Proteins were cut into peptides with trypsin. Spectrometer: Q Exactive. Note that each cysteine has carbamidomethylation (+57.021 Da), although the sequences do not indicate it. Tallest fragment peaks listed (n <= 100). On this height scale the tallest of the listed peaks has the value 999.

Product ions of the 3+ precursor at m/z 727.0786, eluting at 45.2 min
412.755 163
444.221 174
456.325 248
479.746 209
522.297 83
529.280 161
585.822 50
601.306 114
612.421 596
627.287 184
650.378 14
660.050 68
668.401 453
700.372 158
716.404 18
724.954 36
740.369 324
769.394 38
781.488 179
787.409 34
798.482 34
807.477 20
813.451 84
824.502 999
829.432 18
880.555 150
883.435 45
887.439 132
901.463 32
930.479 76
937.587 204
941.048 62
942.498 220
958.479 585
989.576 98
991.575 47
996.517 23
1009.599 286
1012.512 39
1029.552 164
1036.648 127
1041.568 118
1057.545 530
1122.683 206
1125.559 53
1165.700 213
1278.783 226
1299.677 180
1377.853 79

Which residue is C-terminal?
Lysine, written K.

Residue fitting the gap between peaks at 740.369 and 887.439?
It works out to 147.070, which fits phenylalanine (F) (residue mass 147.068).

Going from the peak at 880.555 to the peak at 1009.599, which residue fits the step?
The gap equals 129.044 and corresponds to glutamate (E), which has a residue mass of 129.043.

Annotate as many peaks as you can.
y4: 456.325
y6: 668.401
y7: 781.488
y8: 880.555
y9: 1009.599
y10: 1122.683
b7: 627.287
b8: 740.369
b9: 887.439
b9++: 444.221
b10: 958.479
b10++: 479.746
b11: 1057.545
b11++: 529.280
b12++: 585.822
b13: 1299.677
y9-H2O: 991.575
a10: 930.479
a11: 1029.552
PDPVL internal: 522.297

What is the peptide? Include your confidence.
RGGSPGDLFAVIEVIPDPVLK (prob. 0.99)